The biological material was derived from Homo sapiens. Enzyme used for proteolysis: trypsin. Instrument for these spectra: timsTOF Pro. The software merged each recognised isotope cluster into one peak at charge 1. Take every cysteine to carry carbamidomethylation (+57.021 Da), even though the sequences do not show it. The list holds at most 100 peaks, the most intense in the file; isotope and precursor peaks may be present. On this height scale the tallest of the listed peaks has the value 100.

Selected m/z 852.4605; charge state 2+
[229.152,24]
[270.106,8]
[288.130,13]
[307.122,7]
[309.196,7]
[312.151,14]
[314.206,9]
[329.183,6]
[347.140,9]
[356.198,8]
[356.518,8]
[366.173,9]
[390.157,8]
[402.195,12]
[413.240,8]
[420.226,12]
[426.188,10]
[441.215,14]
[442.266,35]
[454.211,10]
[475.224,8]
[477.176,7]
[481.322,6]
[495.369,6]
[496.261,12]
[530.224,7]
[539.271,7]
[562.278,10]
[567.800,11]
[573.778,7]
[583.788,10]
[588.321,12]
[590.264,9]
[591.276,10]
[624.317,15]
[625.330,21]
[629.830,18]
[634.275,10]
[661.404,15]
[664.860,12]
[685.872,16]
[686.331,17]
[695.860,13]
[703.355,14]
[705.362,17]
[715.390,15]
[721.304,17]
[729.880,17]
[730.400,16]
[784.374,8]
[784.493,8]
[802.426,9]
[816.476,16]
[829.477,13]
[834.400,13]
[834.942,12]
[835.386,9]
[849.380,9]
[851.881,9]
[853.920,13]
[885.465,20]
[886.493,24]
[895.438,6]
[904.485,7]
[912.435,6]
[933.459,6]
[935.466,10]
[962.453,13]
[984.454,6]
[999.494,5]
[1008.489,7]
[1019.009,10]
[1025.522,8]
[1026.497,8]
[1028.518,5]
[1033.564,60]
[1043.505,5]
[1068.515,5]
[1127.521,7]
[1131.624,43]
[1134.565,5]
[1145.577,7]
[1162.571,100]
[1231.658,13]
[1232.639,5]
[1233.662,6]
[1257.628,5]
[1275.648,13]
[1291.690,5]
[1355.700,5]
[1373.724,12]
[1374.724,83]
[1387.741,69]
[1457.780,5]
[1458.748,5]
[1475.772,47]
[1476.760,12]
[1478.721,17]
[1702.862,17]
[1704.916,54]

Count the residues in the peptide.
The peptide is 15 residues long.

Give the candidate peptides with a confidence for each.
SILQMSLDHHIVTPL - 99%

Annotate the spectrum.
229.152: y2
816.476: y7
1131.624: y10
695.860: y12++
314.206: b3
442.266: b4
1025.522: b9
1162.571: b10
1275.648: b11
1374.724: b12
1475.772: b13
661.404: y6-H2O
1008.489: b9-NH3
1257.628: b11-H2O
629.830: b11-NH3++
1457.780: b13-H2O
1458.748: b13-NH3
729.880: b13-NH3++
347.140: int QMS

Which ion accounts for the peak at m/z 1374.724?
What appears at m/z 1374.724 is b12, namely the first 12 residues (SILQMSLDHHIV), charge 1+.